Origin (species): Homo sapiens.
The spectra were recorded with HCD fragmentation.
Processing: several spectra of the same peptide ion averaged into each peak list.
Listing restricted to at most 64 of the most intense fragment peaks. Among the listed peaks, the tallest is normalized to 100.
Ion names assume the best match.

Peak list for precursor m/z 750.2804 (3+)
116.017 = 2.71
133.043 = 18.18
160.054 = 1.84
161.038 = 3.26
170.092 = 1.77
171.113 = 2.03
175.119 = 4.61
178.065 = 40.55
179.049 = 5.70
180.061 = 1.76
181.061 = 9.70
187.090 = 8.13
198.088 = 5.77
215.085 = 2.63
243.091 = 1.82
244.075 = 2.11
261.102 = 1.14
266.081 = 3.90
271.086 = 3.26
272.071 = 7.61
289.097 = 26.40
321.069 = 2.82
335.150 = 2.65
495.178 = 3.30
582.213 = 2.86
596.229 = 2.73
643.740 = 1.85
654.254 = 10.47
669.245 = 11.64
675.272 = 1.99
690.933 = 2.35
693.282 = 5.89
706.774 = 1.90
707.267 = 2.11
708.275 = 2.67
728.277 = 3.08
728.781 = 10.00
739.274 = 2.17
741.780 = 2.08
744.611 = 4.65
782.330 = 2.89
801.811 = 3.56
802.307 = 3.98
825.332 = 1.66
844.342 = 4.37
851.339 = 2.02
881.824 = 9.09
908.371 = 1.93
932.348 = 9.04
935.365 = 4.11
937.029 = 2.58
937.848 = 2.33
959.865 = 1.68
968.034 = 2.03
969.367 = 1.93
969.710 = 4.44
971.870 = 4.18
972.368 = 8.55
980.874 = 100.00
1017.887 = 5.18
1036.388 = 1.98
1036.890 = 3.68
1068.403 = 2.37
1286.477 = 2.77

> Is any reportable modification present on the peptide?
Yes, record carbamidomethylation on C1, carbamidomethylation on C5, carbamidomethylation on C6, carbamidomethylation on C10, carbamidomethylation on C11, carbamidomethylation on C15 and carbamidomethylation on C16.

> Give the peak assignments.
175.119 (y1) | 335.150 (y2) | 495.178 (y3) | 582.213 (y4) | 669.245 (y5) | 782.330 (y6) | 1286.477 (y10) | 643.740 (y10++) | 801.811 (y12++) | 881.824 (y13++) | 932.348 (y14++) | 980.874 (y15++) | 654.254 (y15+++) | 289.097 (b2) | 971.870 (y15-H2O++) | 972.368 (y15-NH3++) | 1036.388 (y16-NH3++) | 271.086 (b2-H2O) | 272.071 (b2-NH3) | 133.043 (a1) | 261.102 (a2) | 744.611 (prec-NH3+++) | 321.069 (int. C[+57.0215]C[+57.0215]) | 675.272 (int. PTC[+57.0215]C[+57.0215]R) | 802.307 (y12++ isotope) | 1036.890 (y16-NH3++ isotope)

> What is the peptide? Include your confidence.
C[+57.0215]QPTC[+57.0215]C[+57.0215]RPSC[+57.0215]C[+57.0215]ISSC[+57.0215]C[+57.0215]R (very high)